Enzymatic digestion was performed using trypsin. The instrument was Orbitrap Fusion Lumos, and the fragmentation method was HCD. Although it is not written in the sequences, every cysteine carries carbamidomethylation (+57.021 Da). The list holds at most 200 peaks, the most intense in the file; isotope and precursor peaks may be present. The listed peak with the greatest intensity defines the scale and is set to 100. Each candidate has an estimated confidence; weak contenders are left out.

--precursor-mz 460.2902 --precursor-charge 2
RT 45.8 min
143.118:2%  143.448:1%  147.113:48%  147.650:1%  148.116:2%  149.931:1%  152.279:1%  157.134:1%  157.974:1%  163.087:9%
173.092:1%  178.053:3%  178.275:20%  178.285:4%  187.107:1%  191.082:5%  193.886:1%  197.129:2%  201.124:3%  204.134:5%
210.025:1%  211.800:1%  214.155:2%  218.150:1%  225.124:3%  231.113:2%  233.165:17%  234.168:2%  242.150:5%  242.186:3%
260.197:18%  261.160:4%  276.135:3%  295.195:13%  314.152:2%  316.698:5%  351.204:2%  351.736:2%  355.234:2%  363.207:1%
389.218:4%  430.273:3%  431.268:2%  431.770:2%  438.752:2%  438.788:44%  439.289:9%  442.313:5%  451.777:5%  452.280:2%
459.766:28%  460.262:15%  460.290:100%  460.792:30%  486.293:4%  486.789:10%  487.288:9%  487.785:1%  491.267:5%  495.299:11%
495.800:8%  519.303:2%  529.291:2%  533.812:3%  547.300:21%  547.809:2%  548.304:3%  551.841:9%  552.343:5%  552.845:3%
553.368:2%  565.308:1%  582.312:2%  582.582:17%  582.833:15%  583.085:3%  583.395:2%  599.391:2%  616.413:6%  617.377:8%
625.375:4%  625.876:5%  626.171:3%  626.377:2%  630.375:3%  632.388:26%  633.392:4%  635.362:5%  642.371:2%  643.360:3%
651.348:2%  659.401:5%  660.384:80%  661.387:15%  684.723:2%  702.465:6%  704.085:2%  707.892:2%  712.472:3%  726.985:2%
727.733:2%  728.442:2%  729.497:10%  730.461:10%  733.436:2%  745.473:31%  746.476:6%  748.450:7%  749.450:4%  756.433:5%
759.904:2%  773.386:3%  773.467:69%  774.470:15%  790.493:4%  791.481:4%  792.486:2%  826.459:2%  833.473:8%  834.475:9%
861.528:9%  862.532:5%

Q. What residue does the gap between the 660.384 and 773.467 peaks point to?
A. The two peaks differ by 113.083; this matches leucine or isoleucine (L/I), residue mass 113.084.

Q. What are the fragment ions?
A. p++ (460.290), b5+ (660.384), b6+ (773.467), y1+ (147.113), a6+ (745.473), p++ M+1 (460.792), a5+ (632.388), b4+ (547.300), y2+ (260.197), b6+ M+1 (774.470), b5+ M+1 (661.387), y6+ (729.497), a1+ (163.087), a6+ M+1 (746.476), y5+ (616.413), p-NH3++ (451.777), b1+ (191.082), a5+ M+1 (633.392), y2-H2O+ (242.186), b5-NH3+ (643.360), b4+ M+1 (548.304), y6-NH3+ (712.472), b5-H2O+ (642.371), y5-NH3+ (599.391), a4+ (519.303), y1+ M+1 (148.116), p-NH3++ M+1 (452.280), b4-H2O+ (529.291)

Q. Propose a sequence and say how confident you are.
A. (carb)-FLRSIIK [good]